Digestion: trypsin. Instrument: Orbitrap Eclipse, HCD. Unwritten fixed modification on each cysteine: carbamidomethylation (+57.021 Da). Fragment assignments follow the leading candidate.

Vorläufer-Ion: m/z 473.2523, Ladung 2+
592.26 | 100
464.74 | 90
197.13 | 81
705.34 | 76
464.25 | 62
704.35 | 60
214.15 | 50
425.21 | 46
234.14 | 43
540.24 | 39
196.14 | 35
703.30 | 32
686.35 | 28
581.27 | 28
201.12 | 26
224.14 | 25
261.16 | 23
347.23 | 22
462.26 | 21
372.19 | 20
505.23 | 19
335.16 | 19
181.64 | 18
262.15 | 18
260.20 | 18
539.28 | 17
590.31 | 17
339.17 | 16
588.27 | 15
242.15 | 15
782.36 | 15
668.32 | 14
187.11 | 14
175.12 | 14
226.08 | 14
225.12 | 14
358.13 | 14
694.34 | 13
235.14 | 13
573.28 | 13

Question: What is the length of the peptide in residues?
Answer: It contains 8 residues.

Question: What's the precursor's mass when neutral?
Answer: 944.490 Da = 2 × (m/z − 1.00728).

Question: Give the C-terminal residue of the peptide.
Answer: Lysine (K)

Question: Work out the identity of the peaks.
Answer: y2 +SK 234.14, y3 +L 347.23, y4 +D 462.26, y5 +Q 590.31, y6 +N 704.35, b2 +QL 242.15, y5-NH3 573.28, y6-H2O 686.35, b2-H2O 224.14, b2-NH3 225.12, b3-NH3 339.17, b5-H2O 581.27, b6-H2O 694.34, b7-NH3 782.36, a2 214.15, parent-H2O++ 464.25, parent-NH3++ 464.74, LS internal 201.12, NQD internal 358.13

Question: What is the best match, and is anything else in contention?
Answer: {"QLNQDLSK": 0.99}

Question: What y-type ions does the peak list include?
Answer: y2, y3, y4, y5 and y6.

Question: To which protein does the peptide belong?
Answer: Sorting nexin-41 (SNX41, Q04053), residues 551 to 558.